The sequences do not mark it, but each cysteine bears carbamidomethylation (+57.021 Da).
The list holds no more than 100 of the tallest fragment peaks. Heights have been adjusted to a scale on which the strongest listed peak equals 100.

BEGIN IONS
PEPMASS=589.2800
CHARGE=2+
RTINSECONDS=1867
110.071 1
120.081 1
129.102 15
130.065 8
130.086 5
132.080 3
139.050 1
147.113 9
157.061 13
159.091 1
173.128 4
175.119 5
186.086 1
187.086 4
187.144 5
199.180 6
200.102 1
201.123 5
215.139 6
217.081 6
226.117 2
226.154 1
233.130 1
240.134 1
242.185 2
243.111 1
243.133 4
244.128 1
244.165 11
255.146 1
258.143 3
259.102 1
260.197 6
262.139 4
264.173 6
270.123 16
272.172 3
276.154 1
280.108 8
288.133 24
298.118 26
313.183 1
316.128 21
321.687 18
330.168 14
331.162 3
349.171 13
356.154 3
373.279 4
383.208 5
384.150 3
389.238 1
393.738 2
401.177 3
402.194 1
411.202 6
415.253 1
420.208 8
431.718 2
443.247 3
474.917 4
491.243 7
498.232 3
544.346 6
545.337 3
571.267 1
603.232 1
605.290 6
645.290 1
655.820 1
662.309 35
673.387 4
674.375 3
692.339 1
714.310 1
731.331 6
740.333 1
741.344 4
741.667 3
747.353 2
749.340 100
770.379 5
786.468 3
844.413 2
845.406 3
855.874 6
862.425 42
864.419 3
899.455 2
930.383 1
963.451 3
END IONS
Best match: EWISGNAASDK (confidence 0.99)
PTMs: none; Formula: C50H76N14O19; Explained intensity: 60%; Protein match: CaM kinase-like vesicle-associated protein (CAMKV, Q8NCB2); Species: Homo sapiens; Residues the ladder does not order: E1-W2
Identified fragments:
129.102 → y1-H2O
130.086 → y1-NH3
147.113 → y1
159.091 → immonium W
173.128 → internal-IS-CO
186.086 → internal-NA
201.123 → internal-IS
240.134 → internal-ISG-H2O
244.128 → y2-H2O
258.143 → internal-ISG
259.102 → internal-SGN
262.139 → y2
288.133 → a2
298.118 → b2-H2O
316.128 → b2
331.162 → y3-H2O
349.171 → y3
402.194 → y4-H2O
411.202 → b3-H2O
420.208 → y4
431.718 → y9^2
491.243 → y5
498.232 → b4-H2O
605.290 → y6
662.309 → y7
731.331 → y8-H2O
740.333 → b7-H2O
749.340 → y8
844.413 → y9-H2O
845.406 → y9-NH3
862.425 → y9

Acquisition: Derived from Homo sapiens. Peptide fragmentation: HCD.